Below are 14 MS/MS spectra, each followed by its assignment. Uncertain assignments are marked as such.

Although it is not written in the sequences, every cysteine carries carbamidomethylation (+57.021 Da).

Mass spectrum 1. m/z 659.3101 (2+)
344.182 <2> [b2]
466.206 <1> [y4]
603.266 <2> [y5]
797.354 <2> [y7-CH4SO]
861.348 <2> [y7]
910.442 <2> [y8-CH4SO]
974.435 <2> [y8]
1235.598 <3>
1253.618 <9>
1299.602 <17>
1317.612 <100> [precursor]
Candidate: EK[+86.0368]IEEHGSM[+15.9949]R (confidence 0.35); or other (confidence 0.65)

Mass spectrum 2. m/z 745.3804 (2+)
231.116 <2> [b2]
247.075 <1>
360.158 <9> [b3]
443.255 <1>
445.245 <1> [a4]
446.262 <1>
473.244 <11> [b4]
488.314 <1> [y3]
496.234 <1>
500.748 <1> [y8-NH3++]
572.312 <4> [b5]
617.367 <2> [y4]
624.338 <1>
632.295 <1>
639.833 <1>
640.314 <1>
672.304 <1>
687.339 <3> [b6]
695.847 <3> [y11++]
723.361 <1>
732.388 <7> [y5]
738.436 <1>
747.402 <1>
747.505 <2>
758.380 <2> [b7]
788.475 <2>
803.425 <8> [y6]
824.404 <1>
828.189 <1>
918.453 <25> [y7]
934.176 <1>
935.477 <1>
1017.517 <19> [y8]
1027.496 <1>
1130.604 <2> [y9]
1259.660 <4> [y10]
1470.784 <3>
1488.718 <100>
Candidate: VMEIVDADEK[+86.0368]VR (confidence 0.90)

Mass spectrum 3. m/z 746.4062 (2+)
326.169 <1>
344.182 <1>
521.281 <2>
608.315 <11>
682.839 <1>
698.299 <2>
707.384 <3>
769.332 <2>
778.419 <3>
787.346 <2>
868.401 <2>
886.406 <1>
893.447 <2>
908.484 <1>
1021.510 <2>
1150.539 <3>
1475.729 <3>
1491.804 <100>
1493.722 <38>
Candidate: no confident match

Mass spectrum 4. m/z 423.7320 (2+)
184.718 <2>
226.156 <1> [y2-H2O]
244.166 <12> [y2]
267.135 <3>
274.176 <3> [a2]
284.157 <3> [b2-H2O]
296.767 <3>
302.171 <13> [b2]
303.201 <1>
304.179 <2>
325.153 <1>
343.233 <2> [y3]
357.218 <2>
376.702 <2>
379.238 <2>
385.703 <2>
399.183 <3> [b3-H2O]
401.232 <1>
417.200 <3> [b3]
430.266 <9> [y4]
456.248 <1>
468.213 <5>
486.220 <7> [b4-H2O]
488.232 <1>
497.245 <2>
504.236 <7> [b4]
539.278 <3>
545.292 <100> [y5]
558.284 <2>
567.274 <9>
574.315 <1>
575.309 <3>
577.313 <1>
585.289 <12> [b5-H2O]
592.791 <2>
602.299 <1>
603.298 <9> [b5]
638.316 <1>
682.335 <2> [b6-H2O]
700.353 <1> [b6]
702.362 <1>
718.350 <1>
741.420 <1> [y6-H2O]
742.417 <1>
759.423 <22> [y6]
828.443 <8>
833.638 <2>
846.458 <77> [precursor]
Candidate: SK[+86.0368]DSVPK (confidence 0.90)

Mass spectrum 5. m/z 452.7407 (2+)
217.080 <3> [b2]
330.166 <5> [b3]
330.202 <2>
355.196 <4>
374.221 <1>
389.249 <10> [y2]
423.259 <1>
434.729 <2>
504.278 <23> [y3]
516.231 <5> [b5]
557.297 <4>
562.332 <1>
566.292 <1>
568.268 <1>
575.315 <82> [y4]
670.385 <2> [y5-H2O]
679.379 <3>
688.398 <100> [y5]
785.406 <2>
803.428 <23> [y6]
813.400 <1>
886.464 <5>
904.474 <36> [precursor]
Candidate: TDLADK[+86.0368]R (confidence 0.90)

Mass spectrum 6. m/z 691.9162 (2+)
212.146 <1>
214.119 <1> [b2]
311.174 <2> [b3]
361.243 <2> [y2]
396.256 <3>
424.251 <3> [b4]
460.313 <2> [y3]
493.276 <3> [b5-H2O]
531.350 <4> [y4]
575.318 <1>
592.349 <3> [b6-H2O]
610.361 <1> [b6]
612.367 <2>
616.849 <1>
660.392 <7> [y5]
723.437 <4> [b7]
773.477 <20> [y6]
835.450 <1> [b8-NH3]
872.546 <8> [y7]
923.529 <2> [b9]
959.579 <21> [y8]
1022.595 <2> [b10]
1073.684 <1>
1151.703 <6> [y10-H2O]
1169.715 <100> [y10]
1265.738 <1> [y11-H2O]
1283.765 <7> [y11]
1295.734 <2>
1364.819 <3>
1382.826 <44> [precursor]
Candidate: VNPLSVLEAVK[+86.0368]K (confidence 0.90)

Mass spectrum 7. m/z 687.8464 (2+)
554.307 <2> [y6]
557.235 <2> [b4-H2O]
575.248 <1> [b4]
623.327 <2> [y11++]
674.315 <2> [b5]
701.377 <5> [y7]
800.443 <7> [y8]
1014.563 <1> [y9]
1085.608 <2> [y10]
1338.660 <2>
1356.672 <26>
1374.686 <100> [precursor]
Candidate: ECAK[+86.0368]VFHAAGAK (confidence 0.90)

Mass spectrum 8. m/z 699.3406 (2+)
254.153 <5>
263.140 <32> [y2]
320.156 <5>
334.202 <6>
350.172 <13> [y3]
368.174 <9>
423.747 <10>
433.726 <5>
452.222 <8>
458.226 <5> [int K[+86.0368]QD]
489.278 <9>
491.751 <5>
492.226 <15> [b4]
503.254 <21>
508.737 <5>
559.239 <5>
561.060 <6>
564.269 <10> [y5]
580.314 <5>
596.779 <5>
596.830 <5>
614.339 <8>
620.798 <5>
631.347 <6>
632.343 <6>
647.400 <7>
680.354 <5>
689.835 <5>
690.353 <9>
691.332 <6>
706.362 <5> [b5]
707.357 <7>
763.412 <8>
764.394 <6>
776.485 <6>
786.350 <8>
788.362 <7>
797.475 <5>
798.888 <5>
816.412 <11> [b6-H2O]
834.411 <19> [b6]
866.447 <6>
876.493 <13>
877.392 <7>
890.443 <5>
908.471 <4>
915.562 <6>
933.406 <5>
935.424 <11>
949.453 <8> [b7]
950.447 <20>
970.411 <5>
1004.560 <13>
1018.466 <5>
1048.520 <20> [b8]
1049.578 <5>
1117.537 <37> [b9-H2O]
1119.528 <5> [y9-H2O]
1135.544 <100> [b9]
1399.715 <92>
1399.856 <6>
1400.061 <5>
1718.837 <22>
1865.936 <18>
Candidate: LFACK[+86.0368]QDVSPF (confidence 0.90)

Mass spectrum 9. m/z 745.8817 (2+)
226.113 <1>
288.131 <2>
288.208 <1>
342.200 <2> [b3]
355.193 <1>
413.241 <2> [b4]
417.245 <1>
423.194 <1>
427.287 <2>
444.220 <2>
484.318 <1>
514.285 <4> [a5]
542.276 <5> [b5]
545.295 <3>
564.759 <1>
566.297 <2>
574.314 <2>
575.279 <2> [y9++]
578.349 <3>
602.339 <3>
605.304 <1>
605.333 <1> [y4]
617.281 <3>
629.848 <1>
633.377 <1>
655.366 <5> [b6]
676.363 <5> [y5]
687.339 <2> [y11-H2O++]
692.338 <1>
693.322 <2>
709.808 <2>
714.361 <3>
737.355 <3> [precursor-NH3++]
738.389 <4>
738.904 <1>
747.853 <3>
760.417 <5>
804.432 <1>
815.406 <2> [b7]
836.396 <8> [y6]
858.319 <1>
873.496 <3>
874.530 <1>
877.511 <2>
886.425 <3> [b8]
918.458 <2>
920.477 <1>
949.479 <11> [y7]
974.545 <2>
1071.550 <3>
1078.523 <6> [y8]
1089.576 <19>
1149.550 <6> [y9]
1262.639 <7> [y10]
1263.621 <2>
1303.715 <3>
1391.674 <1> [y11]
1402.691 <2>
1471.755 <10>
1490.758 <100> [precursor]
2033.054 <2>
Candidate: VELAEICAK[+86.0368]SER (confidence 0.85); or other (confidence 0.15)

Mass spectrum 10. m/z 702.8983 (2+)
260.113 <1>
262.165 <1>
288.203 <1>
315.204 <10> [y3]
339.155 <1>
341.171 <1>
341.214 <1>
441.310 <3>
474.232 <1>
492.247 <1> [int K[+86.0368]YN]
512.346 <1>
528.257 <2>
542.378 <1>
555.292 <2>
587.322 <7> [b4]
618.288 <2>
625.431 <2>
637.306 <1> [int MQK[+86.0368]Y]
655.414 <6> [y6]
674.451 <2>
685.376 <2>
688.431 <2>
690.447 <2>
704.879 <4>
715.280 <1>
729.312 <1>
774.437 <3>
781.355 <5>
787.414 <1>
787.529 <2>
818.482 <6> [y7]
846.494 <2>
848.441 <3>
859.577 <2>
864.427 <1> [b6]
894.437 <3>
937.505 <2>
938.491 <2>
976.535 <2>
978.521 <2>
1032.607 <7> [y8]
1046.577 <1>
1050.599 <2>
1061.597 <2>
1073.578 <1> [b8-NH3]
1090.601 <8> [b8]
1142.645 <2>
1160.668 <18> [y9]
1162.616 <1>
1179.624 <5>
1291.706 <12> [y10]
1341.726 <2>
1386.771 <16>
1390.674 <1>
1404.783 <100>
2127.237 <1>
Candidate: IMQK[+86.0368]YNLLPAK (confidence 0.90)

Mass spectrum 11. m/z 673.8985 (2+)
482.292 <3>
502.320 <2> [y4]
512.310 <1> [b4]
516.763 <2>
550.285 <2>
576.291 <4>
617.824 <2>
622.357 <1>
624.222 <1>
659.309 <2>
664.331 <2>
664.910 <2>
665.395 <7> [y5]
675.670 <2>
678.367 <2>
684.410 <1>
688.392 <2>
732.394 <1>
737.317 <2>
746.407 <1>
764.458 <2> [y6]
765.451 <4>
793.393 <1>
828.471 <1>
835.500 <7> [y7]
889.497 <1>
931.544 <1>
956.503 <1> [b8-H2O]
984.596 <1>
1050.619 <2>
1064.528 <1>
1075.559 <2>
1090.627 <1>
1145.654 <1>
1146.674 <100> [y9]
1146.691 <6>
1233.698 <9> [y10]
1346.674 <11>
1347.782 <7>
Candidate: LSPK[+86.0368]AVYELLK (confidence 0.90)

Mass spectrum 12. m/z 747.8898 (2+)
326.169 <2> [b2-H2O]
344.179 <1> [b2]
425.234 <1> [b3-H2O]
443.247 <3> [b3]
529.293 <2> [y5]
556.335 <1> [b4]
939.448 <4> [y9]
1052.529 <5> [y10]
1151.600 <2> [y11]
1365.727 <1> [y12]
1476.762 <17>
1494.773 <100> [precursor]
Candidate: EK[+86.0368]VLGTDHPDVAK (confidence 0.40); or other (confidence 0.60)

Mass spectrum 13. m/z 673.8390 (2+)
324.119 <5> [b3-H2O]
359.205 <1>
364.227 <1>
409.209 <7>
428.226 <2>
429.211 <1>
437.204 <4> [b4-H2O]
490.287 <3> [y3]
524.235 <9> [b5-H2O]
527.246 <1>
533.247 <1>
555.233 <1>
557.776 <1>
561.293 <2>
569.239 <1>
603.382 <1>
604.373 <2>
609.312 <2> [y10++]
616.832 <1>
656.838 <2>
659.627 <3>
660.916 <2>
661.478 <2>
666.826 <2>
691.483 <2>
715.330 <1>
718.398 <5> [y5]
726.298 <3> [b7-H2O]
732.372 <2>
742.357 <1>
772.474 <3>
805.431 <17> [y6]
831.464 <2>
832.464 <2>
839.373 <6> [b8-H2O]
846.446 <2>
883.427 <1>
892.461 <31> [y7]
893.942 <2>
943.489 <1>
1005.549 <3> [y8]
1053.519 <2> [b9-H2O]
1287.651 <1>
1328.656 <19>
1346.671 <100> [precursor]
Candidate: EPDLSSDIK[+86.0368]EK (confidence 0.85); or EPDLSSDIKEK[+86.0368] (confidence 0.05)

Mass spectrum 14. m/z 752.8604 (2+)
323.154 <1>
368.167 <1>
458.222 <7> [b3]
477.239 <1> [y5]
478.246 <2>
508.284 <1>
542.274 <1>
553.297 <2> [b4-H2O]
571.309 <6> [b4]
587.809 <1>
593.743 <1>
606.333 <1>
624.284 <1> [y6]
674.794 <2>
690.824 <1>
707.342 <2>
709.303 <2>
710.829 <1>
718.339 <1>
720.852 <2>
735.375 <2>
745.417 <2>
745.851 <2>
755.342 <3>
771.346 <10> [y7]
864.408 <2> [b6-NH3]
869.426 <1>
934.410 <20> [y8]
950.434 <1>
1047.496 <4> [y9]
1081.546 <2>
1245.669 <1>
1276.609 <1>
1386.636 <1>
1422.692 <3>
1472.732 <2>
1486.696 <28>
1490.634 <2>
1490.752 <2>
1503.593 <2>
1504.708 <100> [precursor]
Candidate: QDK[+86.0368]IYFM[+15.9949]AGSSR (confidence 0.40); or other (confidence 0.60)

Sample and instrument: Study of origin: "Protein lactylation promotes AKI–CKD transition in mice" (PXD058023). Sample organism: Mus musculus. Proteins were subjected to digestion with trypsin. Spectra were acquired on timsTOF Pro. The peak lists were processed by MaxQuant, which moves fragments of known charge to their 1+ m/z.